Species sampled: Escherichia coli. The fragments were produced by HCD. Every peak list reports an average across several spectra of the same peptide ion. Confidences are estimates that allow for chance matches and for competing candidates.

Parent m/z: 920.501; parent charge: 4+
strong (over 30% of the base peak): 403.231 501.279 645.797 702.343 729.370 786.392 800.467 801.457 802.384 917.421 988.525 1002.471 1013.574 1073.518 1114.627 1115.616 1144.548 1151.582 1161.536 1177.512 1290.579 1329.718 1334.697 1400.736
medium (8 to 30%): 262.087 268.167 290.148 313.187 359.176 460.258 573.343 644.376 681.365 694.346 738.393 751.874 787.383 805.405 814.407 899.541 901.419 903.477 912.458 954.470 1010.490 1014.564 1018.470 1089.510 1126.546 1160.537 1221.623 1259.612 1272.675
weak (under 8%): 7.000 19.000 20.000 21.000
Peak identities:
290.148 → y_2 +DR
403.231 → y_3 +L
644.376 → y_5 +QI
800.467 → y_7 +GV
899.541 → y_8 +V
1013.574 → y_9 +N
1114.627 → y_10 +T
1329.718 → y_13 +GSA
313.187 → internal-ALQ
1014.564 → y_9 isotope
1115.616 → y_10 isotope
Leading candidate: AVAFLGTAIDSTHPKVLALQSSAAGSATNVGVQILDR (prob. 90%)
Monoisotopic mass: 3677.9741 Da
Cleavages seen: 8 of 36
Order not fixed by the main ion series: A1-A24, G25-A27, G31-V32, Q33-I34, D36-R37